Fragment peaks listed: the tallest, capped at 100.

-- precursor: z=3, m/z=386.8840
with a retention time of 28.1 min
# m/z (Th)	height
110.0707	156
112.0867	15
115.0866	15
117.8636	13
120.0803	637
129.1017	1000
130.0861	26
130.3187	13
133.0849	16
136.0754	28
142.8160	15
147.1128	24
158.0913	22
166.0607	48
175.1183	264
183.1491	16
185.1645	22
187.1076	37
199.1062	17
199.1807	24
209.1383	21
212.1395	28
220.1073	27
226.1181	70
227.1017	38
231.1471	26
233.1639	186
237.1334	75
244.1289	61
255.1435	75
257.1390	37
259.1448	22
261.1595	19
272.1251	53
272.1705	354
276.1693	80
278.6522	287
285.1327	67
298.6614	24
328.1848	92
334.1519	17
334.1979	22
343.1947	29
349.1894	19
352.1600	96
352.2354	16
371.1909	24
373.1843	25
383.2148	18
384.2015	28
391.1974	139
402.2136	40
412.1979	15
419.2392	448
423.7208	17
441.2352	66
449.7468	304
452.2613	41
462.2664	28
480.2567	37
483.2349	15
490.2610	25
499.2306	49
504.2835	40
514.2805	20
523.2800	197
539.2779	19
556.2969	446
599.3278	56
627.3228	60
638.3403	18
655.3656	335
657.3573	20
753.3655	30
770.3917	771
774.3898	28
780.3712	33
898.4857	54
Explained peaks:
y6 770.3917
Imm-F 120.0803
y3 419.2392
y4 556.2969
y2 272.1705
y5 655.3656
y7(2+) 449.7468
y4(2+) 278.6522
y1 175.1183
y8(2+) 523.2800
a2 233.1639
Imm-H 110.0707
internal FKD 391.1974
internal DVH 352.1600
y5(2+) 328.1848
internal FK 276.1693
internal VH 237.1334
y2-NH3 255.1435
internal HF 285.1327
y7-NH3(2+) 441.2352
b4-NH3(2+) 244.1289
y7 898.4857
internal DVHF 499.2306
y3-NH3 402.2136
b4 504.2835
internal KDVH 480.2567
internal HF-CO 257.1390
y6-NH3 753.3655
internal KDV 343.1947
internal VHF 384.2015
internal FKDV 490.2610
y1-NH3 158.0913
internal VH-CO 209.1383
y8-H2O(2+) 514.2805
b2 261.1595
y8(3+) 349.1894
y5-NH3 638.3403
Imm-R-NH3 112.0867
Hits:
  IFKDVHFPR 0.99
Theoretical neutral mass: 1157.6346 Da | Share of listed intensity explained: 73% | Backbone bonds with an ion: 8 of 8 | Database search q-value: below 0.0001 | Precursor neutral mass: 1157.630 Da | Residues the ladder does not order: none

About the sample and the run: The protease here was trypsin. The peptide ions were fragmented by HCD; the mass spectrometer was Orbitrap Exploris 480.